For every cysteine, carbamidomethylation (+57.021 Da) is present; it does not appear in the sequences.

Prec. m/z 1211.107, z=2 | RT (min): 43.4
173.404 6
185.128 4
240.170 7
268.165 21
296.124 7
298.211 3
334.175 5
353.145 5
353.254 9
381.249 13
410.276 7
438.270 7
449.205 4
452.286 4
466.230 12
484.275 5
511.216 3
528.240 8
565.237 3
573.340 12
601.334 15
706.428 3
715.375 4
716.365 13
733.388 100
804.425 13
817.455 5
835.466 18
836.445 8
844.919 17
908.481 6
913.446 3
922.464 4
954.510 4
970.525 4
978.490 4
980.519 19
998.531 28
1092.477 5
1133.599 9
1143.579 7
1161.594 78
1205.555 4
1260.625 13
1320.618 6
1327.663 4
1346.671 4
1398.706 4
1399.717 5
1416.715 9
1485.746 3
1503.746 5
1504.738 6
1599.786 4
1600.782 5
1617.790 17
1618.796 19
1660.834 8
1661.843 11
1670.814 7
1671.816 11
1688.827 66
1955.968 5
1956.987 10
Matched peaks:
185.128 b2
268.165 internal-PGL
296.124 y2
298.211 b3
334.175 internal-LGY
353.145 y3
381.249 internal-PGLL
438.270 internal-PGLLG
449.205 y4-NH3
466.230 y4
484.275 b5
511.216 internal-YYPS
528.240 internal-PSASNA
565.237 internal-HTYY
601.334 internal-PGLLGY
716.365 y7-NH3
733.388 y7
804.425 y8
817.455 b8-H2O
835.466 b8
844.919 b16++
913.446 b18-NH3++
978.490 b19++
980.519 b9-H2O
998.531 b9
1133.599 a10
1143.579 b10-H2O
1161.594 b10
1260.625 y13
1327.663 b12-H2O
1398.706 b13-H2O
1399.717 b13-H2O isotope
1416.715 b13
1485.746 b14-H2O
1503.746 b14
1504.738 b14 isotope
1599.786 b15-H2O
1600.782 b15-H2O isotope
1617.790 b15
1618.796 b15 isotope
1660.834 a16
1661.843 a16 isotope
1670.814 b16-H2O
1671.816 b16-H2O isotope
1688.827 b16
Proposed peptide: ALLADIHTYYPSASNAPGLLGYN (prob. 0.99)
Theoretical neutral mass: 2420.2012 Da
Share of listed intensity explained: 85%
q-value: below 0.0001
From protein: Leucine-specific-binding protein (livK, A0A0D8FQH3)
Specificity: one end was not made by the enzyme
Residues the ladder does not order: A1-L2, A4-D5, I6-T8, P11-A13, P17-L19, Y22-N23

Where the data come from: Species: Ferrimicrobium acidiphilum DSM 19497. Experimental condition: strain: DSM 19497; material: cells. Peptides were produced with trypsin as the protease. Setup: Orbitrap Fusion, HCD.